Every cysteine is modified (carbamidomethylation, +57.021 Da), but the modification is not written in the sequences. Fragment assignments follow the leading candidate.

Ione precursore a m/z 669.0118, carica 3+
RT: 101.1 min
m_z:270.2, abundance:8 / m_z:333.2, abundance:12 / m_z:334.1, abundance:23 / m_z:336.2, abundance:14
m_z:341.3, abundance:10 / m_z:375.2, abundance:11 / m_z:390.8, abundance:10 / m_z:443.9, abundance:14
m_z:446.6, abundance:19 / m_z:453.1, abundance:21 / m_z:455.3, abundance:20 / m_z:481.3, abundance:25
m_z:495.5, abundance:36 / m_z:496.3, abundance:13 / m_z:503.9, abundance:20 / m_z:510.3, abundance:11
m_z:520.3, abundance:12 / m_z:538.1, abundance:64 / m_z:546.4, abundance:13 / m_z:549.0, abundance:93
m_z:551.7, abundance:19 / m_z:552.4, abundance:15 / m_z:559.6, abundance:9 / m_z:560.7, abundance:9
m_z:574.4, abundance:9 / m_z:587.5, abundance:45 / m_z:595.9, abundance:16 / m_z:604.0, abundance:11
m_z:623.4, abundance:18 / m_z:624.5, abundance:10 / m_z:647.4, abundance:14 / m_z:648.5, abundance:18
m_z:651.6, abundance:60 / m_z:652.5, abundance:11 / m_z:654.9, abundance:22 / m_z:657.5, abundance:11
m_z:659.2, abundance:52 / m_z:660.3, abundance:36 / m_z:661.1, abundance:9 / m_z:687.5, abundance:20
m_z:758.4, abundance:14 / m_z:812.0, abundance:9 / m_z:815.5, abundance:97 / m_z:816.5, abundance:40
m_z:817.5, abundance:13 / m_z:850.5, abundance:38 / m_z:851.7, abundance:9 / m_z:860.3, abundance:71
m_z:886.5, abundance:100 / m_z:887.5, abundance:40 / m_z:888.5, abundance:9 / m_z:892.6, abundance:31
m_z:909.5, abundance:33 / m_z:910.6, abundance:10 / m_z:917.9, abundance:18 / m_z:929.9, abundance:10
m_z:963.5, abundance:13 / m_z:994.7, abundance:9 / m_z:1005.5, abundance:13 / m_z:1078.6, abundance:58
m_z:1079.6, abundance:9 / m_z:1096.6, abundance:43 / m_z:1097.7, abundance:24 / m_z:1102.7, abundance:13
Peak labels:
496.3  y3
659.2  y4
758.4  y5
815.5  y6
886.5  y7
1096.6  y9
549.0  y9++
860.3  y15++
917.9  y16++
341.3  b6++
390.8  b7++
909.5  b8
455.3  b8++
503.9  b9++
595.9  b11++
929.9  b16++
270.2  b2-NH3
816.5  y6 isotope
887.5  y7 isotope
910.6  b8 isotope
1097.7  y9 isotope
Proposed sequence: [+43.0058]-KDGSLHVEPIAGVYWYK
Estimated confidence: tentative
Lower-ranked matches: K[+43.0058]DGSLHVEPIAGVYWYK, doubtful
Positional isomers that this scan does not fully resolve.
Taxon: Bacillus subtilis
Observed mass: 2004.014 Da

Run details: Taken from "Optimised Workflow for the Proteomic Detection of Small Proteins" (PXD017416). The specimen is from Bacillus subtilis subsp. subtilis str. 168. For digestion, trypsin was used. The data were collected using CID fragmentation. MS2 resolution: low (0.5 m/z tolerance).